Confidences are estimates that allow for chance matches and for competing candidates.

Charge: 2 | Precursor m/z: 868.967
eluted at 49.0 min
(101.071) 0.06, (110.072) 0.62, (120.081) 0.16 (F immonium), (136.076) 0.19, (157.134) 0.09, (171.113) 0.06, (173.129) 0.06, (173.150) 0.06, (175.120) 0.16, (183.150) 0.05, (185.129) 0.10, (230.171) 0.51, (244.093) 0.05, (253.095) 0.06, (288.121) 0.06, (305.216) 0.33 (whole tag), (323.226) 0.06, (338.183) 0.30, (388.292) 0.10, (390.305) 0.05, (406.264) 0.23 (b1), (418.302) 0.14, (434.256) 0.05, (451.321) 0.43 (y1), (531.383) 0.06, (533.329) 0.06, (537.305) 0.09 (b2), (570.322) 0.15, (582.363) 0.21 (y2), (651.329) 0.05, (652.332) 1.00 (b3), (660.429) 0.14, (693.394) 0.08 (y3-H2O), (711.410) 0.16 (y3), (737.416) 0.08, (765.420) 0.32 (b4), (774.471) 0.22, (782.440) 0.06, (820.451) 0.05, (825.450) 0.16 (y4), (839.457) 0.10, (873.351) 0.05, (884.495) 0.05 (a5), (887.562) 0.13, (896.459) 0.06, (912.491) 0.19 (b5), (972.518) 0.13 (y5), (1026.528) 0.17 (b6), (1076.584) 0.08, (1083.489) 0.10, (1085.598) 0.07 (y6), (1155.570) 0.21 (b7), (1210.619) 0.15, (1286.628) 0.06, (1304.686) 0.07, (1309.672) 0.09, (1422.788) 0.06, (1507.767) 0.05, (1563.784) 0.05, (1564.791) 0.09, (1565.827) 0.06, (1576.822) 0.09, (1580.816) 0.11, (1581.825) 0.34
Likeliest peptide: [+304.2071]-TMDIFNEMK[+304.2071]
How sure: confident
Alternative assignments: none
PTMs: a TMTpro tag on the N-terminus and a TMTpro tag on K9; Elemental formula: C64[13C]14H127N13[15N]4O22S2; Calculated mass: 1735.9134 Da; Share of listed intensity explained: 42%; Neutral mass: 1735.919 Da

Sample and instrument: Species: Mus musculus. Conditions of this sample: material: medial prefrontal cortex. Proteolytic enzyme: trypsin. MS used: Orbitrap Fusion Lumos.